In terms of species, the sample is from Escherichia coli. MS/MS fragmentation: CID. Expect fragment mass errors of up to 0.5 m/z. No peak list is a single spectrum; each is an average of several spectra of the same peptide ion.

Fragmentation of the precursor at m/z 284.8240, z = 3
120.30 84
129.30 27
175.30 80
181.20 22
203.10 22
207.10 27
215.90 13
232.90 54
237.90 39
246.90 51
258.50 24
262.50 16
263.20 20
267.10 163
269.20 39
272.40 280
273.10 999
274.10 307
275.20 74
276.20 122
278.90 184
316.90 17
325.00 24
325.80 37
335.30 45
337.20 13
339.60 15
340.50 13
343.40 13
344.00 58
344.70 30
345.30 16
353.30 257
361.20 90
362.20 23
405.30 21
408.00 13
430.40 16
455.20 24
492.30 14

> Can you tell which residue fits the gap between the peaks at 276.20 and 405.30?
Taking the difference yields 129.10, in agreement with glutamate (E), residue mass 129.04.

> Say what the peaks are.
175.30 y1, 361.20 y3, 353.30 y6^2, 276.20 b2, 405.30 b3, 278.90 p-H2O^3, 362.20 y3 M+1

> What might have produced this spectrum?
FKESSVR
Estimated confidence: firm, 99%